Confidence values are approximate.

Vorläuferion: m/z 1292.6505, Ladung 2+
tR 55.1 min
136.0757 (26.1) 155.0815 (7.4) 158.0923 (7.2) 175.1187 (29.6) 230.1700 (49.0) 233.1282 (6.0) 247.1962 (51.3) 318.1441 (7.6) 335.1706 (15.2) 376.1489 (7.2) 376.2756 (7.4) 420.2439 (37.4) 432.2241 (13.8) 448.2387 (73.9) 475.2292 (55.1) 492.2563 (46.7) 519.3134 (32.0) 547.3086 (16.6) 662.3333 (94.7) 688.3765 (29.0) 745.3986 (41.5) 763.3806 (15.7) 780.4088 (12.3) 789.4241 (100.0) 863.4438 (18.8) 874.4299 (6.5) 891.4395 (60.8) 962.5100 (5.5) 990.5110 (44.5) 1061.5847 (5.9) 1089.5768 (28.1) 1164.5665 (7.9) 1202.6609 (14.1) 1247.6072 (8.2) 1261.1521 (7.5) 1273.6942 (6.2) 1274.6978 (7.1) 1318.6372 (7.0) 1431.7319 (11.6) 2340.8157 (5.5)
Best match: [TMT6plex]-W[Dioxidation]VDTQVVLAM[Oxidation]PYDTPVPGYR
Probability correct: 90%
PTMs: a TMT 6/10/11-plex tag on the N-terminus, dioxidation on W1 and oxidation on M10 | Elemental formula: C115[13C]4H179N26[15N]O35S | Monoisotopic mass: 2583.2882 Da | Matched intensity: 84% | Bond coverage: 14 of 19 | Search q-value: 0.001 | Observed mass: 2583.286 Da | Residues the ladder does not order: P11-D13, P15-V16, P17-Y19
What each peak is: 136.0757 Y immonium, 155.0815 PG internal, 158.0923 y1-NH3, 175.1187 y1, 230.1700 tag ion, 318.1441 PGY internal, 376.1489 PYD internal, 420.2439 a1, 448.2387 b1, 475.2292 y4-NH3, 492.2563 y4, 519.3134 a2, 547.3086 b2, 662.3333 b3, 688.3765 y6, 763.3806 b4, 789.4241 y7, 863.4438 a5, 891.4395 b5, 962.5100 a6, 990.5110 b6, 1061.5847 a7, 1089.5768 b7, 1164.5665 y10, 1202.6609 b8, 1247.6072 y11-CH4SO, 1273.6942 b9, 1274.6978 b9 isotope, 1318.6372 y12-CH4SO, 1431.7319 y13-CH4SO

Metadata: The sample under study is from Mus musculus. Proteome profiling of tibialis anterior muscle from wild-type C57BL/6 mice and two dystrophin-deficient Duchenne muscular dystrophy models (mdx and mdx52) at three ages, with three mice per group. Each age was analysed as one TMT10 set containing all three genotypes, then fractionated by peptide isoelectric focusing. Sample conditions: strain: C57BL/6 background; material: tibialis anterior muscle; health: mixed: healthy and Duchenne muscular dystrophy models; multiplexed genotypes: wild type, mdx, mdx52 (3 mice each); fraction: IEF fraction 50. Digested with trypsin. Instrument: Q Exactive (fragmentation by HCD).